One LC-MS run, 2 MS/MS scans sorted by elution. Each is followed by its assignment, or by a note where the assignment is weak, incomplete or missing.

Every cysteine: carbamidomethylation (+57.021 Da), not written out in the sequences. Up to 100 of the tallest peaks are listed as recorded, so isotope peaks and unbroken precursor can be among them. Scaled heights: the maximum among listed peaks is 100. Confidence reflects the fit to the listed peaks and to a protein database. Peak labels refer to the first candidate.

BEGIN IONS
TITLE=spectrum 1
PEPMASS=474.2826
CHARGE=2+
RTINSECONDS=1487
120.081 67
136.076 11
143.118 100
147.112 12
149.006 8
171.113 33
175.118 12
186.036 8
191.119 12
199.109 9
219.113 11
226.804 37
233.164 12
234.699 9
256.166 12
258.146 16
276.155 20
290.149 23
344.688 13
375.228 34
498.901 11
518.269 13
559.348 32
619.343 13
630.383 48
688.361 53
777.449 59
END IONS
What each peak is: 147.11 -> y1, 276.16 -> y2, 375.23 -> y3, 559.35 -> y5, 630.38 -> y6, 777.45 -> y7, 171.11 -> b2, 258.15 -> y2-H2O, 143.12 -> a2, 191.12 -> internal FA-CO, 219.11 -> internal FA, 256.17 -> internal AAI, 290.15 -> internal FAA, 120.08 -> immonium F
Putative peptide: AVFAAIVEK (high, 95%)
Molecular formula: C45H74N10O12
Theoretical neutral mass: 946.5488 Da
Explained intensity: 69%
Neutral mass: 946.551 Da

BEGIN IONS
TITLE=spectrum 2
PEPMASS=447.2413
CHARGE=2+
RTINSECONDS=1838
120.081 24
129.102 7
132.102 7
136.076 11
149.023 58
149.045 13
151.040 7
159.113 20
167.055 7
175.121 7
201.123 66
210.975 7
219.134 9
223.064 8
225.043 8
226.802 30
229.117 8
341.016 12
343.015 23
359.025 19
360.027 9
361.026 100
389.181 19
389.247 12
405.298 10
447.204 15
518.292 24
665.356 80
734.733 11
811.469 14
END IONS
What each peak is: 175.12 -> y1, 389.25 -> y3, 518.29 -> y4, 665.36 -> y5, 229.12 -> b2, 201.12 -> a2, 120.08 -> immonium F
Putative peptide: DLFELTR (moderate, 75%); anything else (very low, 25%)
Neutral mass: 892.468 Da

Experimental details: The digestion used trypsin. Acquisition instrument: Orbitrap Exploris 240.